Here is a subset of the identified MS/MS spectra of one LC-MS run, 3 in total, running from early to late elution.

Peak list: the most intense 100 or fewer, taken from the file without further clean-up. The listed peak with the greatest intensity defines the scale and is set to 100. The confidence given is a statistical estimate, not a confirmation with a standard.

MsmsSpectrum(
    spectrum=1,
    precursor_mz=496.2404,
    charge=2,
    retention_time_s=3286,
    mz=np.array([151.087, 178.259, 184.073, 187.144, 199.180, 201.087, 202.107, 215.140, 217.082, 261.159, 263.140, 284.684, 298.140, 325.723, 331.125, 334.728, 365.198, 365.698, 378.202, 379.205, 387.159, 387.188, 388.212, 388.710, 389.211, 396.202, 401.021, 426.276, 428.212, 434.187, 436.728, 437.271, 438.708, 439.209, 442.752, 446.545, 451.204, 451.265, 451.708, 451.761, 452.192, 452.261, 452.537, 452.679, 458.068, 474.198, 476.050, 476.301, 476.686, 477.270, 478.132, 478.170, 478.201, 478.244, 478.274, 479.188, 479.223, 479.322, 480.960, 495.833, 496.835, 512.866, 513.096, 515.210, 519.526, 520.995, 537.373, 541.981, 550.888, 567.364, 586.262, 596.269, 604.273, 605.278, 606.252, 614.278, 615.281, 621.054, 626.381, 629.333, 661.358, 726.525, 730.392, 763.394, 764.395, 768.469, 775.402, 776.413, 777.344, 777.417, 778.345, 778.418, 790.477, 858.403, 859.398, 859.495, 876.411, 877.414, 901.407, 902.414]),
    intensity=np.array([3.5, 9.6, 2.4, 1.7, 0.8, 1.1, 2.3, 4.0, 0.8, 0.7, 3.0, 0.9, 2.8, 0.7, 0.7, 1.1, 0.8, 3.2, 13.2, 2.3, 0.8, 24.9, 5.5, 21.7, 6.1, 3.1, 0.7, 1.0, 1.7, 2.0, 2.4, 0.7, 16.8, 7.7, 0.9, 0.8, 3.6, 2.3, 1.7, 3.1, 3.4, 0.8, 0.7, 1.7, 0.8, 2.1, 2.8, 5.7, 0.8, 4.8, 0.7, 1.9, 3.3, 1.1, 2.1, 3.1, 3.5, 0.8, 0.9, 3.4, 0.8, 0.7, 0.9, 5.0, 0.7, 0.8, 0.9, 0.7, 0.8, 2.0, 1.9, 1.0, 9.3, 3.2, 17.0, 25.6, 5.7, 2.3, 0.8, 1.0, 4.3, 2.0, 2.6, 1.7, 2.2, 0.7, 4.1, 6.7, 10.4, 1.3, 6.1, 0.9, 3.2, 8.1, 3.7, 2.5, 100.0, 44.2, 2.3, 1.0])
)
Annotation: 215.140 -> y(2) +VP; 378.202 -> y(3) +Y; 477.270 -> y(4) +V; 661.358 -> y(6) +PS; 775.402 -> y(7) +N; 217.082 -> b(2) +SE; 331.125 -> b(3) +N; 515.210 -> b(5) +PS; 614.278 -> b(6) +V; 777.344 -> b(7) +Y; 876.411 -> b(8) +V; 596.269 -> b(6)-H2O; 858.403 -> b(8)-H2O; 263.140 -> internal VY; 379.205 -> y(3) iso1; 615.281 -> b(6) iso1; 778.345 -> b(7) iso1; 877.414 -> b(8) iso1
Top hit: SENPSVYVP
Match probability: 99%
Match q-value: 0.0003; Stretches of unproven order: S1-E2, P4-S5

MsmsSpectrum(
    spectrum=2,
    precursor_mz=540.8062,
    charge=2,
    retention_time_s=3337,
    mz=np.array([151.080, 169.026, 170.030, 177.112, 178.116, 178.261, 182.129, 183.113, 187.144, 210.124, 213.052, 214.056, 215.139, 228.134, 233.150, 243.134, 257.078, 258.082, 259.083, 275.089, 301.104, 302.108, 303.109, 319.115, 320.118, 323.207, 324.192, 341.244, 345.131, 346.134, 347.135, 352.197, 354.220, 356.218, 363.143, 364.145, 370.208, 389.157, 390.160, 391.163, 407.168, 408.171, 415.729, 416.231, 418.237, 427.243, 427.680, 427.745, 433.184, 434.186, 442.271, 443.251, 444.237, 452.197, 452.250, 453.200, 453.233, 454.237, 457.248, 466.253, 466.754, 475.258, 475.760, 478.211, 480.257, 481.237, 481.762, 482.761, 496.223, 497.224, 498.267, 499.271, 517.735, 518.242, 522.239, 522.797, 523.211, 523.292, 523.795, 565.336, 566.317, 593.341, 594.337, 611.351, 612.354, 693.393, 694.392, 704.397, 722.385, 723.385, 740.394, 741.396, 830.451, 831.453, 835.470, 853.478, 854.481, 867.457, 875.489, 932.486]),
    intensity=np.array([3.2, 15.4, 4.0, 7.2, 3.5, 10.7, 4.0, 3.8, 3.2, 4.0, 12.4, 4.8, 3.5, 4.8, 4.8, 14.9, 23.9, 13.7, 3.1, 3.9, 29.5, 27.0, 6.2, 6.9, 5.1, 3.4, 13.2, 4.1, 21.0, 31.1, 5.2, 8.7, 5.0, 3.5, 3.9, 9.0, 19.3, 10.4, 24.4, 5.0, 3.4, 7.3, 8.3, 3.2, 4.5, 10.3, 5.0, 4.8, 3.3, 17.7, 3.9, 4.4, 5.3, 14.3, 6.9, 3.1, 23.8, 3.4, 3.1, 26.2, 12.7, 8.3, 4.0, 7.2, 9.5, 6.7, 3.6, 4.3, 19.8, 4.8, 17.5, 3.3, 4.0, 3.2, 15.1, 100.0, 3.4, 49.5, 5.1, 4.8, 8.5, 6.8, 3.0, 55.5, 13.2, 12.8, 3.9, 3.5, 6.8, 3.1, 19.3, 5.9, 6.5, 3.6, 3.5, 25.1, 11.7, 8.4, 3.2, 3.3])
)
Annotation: 233.150 -> y(2) +TL; 370.208 -> y(3) +H; 498.267 -> y(4) +Q; 611.351 -> y(5) +L; 740.394 -> y(6) +E; 853.478 -> y(7) +L; 427.243 -> y(7)²⁺; 228.134 -> b(2) +QV; 475.258 -> b(8)²⁺; 215.139 -> y(2)-H2O; 352.197 -> y(3)-H2O; 480.257 -> y(4)-H2O; 481.237 -> y(4)-NH3; 593.341 -> y(5)-H2O; 722.385 -> y(6)-H2O; 835.470 -> y(7)-H2O; 418.237 -> y(7)-H2O²⁺; 210.124 -> b(2)-H2O; 323.207 -> b(3)-H2O; 324.192 -> b(3)-NH3; 452.250 -> b(4)-H2O; 453.233 -> b(4)-NH3; 565.336 -> b(5)-H2O; 566.317 -> b(5)-NH3; 693.393 -> b(6)-H2O; 830.451 -> b(7)-H2O; 415.729 -> b(7)-H2O²⁺; 932.486 -> b(8)-NH3; 466.253 -> b(8)-H2O²⁺; 356.218 -> internal LEL; 416.231 -> b(7)-H2O²⁺ iso1; 427.745 -> y(7)²⁺ iso1; 454.237 -> b(4)-NH3 iso1; 466.754 -> b(8)-H2O²⁺ iso1; 475.760 -> b(8)²⁺ iso1; 499.271 -> y(4) iso1; 612.354 -> y(5) iso1; 694.392 -> b(6)-H2O iso1; 723.385 -> y(6)-H2O iso1; 741.396 -> y(6) iso1; 831.453 -> b(7)-H2O iso1; 854.481 -> y(7) iso1
Top hit: QVLELQHTL
Match probability: 99%
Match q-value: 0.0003; Stretches of unproven order: Q1-V2

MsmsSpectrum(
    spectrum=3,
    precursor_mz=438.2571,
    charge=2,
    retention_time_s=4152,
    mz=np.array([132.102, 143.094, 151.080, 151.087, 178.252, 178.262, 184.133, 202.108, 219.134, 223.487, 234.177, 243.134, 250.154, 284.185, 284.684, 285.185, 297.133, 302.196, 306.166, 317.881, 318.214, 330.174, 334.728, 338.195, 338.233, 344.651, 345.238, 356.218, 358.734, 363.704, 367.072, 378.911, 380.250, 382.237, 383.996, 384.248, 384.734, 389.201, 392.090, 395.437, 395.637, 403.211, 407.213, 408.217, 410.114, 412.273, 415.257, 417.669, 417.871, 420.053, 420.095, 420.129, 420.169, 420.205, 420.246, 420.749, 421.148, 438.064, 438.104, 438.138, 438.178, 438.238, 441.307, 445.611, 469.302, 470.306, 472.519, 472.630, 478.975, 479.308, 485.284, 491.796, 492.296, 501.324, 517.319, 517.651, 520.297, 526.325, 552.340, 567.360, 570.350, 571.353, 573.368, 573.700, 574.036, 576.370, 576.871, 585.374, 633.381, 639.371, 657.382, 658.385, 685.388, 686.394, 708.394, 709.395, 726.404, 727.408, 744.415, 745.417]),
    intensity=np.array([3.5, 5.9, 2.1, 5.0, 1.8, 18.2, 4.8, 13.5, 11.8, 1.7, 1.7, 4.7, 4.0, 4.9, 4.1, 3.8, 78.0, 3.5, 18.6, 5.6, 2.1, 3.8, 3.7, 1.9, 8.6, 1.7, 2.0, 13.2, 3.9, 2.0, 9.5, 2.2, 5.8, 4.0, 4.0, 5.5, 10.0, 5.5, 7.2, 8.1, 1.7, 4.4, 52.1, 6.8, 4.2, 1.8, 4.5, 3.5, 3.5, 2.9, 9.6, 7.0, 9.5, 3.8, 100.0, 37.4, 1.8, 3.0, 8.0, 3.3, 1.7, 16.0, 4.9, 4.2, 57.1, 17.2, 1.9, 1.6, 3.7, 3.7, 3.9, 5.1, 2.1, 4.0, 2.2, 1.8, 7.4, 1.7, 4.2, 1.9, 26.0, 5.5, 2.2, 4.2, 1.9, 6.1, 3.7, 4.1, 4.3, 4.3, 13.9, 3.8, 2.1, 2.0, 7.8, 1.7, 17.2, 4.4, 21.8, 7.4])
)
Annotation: 132.102 -> y(1) +I; 219.134 -> y(2) +S; 306.166 -> y(3) +S; 407.213 -> y(4) +T; 520.297 -> y(5) +I; 633.381 -> y(6) +I; 243.134 -> b(2) +IE; 356.218 -> b(3) +I; 469.302 -> b(4) +I; 570.350 -> b(5) +T; 657.382 -> b(6) +S; 744.415 -> b(7) +S; 389.201 -> y(4)-H2O; 552.340 -> b(5)-H2O; 639.371 -> b(6)-H2O; 726.404 -> b(7)-H2O; 441.307 -> a(4); 415.257 -> internal IITS; 408.217 -> y(4) iso1; 470.306 -> b(4) iso1; 571.353 -> b(5) iso1; 658.385 -> b(6) iso1; 727.408 -> b(7)-H2O iso1; 745.417 -> b(7) iso1
Top hit: IEIITSSI
Match probability: 99%
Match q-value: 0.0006; Stretches of unproven order: I1-E2

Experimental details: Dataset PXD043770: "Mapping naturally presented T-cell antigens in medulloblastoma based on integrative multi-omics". Taxonomy: Homo sapiens. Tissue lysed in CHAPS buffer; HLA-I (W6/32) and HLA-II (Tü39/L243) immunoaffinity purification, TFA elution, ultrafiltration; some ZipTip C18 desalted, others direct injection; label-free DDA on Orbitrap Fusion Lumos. Sample conditions: material: brain tumor tissue; clinical group: medulloblastoma; extract: HLA class I immunoprecipitation (W6/32). Note that the peptides were measured with no protease digestion. Acquisition details: instrument Orbitrap Fusion Lumos, fragmentation CID.